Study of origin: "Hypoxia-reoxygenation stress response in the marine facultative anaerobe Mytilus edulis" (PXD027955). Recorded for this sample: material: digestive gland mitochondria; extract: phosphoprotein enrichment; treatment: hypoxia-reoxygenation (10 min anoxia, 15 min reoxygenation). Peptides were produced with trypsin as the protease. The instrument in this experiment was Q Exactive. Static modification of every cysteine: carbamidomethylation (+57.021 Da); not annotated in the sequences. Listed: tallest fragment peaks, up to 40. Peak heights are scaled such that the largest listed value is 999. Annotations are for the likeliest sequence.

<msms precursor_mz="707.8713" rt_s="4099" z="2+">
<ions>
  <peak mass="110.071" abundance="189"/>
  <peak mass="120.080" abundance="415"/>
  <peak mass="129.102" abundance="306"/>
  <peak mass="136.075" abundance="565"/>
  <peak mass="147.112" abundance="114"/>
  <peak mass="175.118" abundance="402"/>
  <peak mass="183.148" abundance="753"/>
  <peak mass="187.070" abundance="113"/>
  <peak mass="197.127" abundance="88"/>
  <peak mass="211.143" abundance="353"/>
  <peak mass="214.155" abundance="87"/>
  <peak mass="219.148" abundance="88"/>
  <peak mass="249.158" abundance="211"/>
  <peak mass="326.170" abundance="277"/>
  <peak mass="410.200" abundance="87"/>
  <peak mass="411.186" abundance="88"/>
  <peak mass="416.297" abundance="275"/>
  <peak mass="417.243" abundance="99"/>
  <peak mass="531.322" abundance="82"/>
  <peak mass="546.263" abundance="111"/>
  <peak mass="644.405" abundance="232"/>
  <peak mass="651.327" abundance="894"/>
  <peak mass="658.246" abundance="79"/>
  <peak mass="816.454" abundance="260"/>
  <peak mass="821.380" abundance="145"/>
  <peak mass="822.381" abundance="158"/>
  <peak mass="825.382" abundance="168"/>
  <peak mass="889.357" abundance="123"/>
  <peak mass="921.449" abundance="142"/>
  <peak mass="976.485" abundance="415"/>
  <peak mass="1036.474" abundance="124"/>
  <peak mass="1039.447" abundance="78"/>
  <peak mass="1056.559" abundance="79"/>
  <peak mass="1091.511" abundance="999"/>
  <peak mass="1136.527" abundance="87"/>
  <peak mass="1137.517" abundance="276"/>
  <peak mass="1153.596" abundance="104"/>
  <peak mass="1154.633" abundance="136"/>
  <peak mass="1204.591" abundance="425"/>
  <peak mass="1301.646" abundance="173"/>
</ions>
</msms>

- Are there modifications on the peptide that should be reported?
  No, there is none to report.

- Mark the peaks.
  1091.511 = y9; 651.327 = y11(2+); 183.148 = a2; 1204.591 = y10; 976.485 = y8; 175.118 = y1; 211.143 = b2; 326.170 = int. PID; 416.297 = y3; 816.454 = y7; 644.405 = y5; 1301.646 = y11; 546.263 = y9(2+); 531.322 = y4; 658.246 = int. PIDCGD

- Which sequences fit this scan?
  IPIDCGDIDIKR
Confidence: high